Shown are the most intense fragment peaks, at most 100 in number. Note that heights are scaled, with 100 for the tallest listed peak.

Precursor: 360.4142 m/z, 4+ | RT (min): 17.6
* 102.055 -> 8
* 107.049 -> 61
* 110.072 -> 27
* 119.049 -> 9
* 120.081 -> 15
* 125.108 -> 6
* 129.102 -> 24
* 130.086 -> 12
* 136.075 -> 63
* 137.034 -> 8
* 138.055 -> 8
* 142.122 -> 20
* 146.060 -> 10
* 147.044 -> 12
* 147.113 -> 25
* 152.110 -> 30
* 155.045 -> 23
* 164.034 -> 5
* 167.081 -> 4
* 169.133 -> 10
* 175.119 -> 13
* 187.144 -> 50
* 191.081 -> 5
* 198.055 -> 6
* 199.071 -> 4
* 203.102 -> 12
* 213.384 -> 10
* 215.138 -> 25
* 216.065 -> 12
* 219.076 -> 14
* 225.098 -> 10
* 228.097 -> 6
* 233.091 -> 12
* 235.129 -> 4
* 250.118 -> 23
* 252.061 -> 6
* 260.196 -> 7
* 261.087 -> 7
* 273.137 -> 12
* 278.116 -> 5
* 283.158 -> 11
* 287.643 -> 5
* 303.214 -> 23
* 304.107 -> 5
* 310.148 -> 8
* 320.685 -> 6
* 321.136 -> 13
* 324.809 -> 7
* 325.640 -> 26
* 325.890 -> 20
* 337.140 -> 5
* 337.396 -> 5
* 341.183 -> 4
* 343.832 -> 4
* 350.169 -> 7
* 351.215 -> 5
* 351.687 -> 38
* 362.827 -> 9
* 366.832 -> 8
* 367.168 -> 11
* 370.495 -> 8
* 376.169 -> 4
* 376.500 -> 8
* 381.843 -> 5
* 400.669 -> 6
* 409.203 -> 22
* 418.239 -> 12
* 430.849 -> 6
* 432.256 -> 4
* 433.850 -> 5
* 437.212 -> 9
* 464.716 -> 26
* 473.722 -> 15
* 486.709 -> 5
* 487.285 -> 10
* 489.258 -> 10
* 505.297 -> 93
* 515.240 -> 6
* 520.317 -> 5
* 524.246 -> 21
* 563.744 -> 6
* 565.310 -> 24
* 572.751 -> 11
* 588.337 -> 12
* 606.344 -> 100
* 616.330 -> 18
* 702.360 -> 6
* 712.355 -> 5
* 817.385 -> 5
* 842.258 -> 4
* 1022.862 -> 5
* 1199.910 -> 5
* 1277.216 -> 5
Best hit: NYNTEDHFDRK (confident, 99%)
Modified residues: none
Molecular formula: C61H87N19O22
Intensity explained: 36%
Bonds covered: 9 of 10
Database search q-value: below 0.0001
Measured neutral mass: 1437.628 Da
Order taken from the database: N1-Y2
Fragment annotation:
| m/z | ion |
|---|---|
| 102.06 | imm E |
| 110.07 | imm H |
| 120.08 | imm F |
| 129.10 | y1-H2O |
| 130.09 | y1-NH3 |
| 136.08 | imm Y |
| 147.11 | y1 |
| 152.11 | y2 2+ |
| 250.12 | a2 |
| 261.09 | b2-NH3 |
| 273.14 | y6 3+ |
| 278.12 | b2 |
| 283.16 | y4 2+ |
| 303.21 | y2 |
| 351.69 | y5 2+ |
| 409.20 | y6 2+ |
| 418.24 | y3 |
| 464.72 | y7-H2O 2+ |
| 473.72 | y7 2+ |
| 515.24 | y8-H2O 2+ |
| 524.25 | y8 2+ |
| 565.31 | y4 |
| 572.75 | y9-NH3 2+ |
| 702.36 | y5 |
| 817.39 | y6 |

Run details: The specimen is from Maribacter sp. MAR_2009_72. Conditions of this sample: strain: MAR_2009_72 (DSM 29384); material: cells; medium: HaHa_100V with 0.3 g/L casamino acids; treatment: galactose; dose: 2 g/L; time: harvest at OD600 0.25. Protein cleavage by trypsin. The measurements used Q Exactive HF as the mass spectrometer and HCD for fragmentation.